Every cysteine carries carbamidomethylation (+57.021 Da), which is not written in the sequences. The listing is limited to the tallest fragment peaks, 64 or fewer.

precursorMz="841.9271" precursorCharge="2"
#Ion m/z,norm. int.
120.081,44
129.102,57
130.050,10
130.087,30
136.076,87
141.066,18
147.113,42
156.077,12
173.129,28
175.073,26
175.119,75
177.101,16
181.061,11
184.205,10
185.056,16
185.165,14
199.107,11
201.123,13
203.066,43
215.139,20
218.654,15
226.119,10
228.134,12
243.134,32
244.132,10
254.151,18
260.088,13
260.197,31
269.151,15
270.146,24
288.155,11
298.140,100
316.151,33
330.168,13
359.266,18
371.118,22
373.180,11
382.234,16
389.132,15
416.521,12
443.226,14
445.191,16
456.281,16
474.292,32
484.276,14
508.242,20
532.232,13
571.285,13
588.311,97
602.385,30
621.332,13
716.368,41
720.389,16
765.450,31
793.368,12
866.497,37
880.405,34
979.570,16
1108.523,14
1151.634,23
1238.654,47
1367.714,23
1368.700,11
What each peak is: 129.102 y1-H2O | 130.087 y1-NH3 | 136.076 Imm-Y | 147.113 y1 | 173.129 internal SI-CO | 175.073 a2 | 185.056 b2-H2O | 201.123 internal SI | 203.066 b2 | 215.139 internal IT | 243.134 internal IE | 260.088 internal SGD | 260.197 y2 | 288.155 a3 | 298.140 b3-H2O | 316.151 b3 | 330.168 internal SIE | 359.266 y3 | 389.132 internal ESGD | 445.191 b4 | 456.281 y4-H2O | 474.292 y4 | 508.242 internal TYKD | 532.232 b5 | 602.385 y5 | 765.450 y6 | 866.497 y7 | 979.570 y8 | 1151.634 y10 | 1238.654 y11 | 1367.714 y12
Putative peptide: DSIESGDITYKDVLK 0.99
Elemental formula: C73H119N17O28 | Error: -0.8 ppm | Bond coverage: 12 of 14 | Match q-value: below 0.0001 | Protein match: Protein UshA [includes: UDP-sugar hydrolase and 5'-nucleotidase] (ushA, B4F1P5) | Measured neutral mass: 1681.840 Da | Stretches of unproven order: D1-S2, G6-D7

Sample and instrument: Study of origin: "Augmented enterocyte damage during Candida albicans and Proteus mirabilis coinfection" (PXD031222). Organisms in this study: Candida albicans and Proteus mirabilis HI4320. Conditions of this sample: strain: HI4320; medium: KBM cell culture medium; treatment: none (unconditioned medium); time: 5 h. Proteins were cut into peptides with trypsin. The instrument used was Q Exactive HF.